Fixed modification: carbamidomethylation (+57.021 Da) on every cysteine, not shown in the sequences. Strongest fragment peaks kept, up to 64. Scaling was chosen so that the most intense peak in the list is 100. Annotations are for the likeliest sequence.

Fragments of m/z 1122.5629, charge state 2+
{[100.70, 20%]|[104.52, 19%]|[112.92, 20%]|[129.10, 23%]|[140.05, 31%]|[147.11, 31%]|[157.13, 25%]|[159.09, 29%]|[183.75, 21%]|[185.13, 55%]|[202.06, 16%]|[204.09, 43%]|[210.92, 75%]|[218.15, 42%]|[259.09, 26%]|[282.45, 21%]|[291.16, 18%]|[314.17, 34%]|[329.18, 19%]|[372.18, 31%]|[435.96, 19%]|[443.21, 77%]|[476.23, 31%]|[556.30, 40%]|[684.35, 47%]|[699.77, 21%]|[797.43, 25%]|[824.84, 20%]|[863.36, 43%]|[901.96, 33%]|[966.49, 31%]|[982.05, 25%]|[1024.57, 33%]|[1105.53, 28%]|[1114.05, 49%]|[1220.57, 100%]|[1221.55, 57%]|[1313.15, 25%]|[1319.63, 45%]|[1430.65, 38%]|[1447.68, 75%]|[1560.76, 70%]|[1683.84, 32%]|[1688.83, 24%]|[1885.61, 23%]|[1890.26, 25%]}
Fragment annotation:
147.11 y1 +K
218.15 y2 +A
476.23 y4 +EE
863.36 y7 +EEE
1220.57 y10 +TQK
1319.63 y11 +V
1447.68 y12 +Q
1560.76 y13 +L
1688.83 y14 +Q
185.13 b2 +AL
314.17 b3 +E
443.21 b4 +E
556.30 b5 +L
684.35 b6 +Q
797.43 b7 +L
1024.57 b9 +QV
129.10 y1-H2O
329.18 y3-H2O
1430.65 y12-NH3
157.13 a2
1114.05 precursor-NH3 2+
259.09 internal EE
372.18 internal LEE
ID: ALEELQLQVTQKEEEEEAK
Reliability: 0.99
Alternatives: none
Modified residues: none
Formula: C95H158N24O38
Theoretical neutral mass: 2243.1169 Da
Matched intensity: 60%
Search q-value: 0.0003
Residues the ladder does not order: A1-L2, T10-K12

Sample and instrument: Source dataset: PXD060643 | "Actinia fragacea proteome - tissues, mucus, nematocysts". Species: Actinia fragacea. The proteins underwent trypsin digestion. The experiment used Q Exactive HF as its mass spectrometer.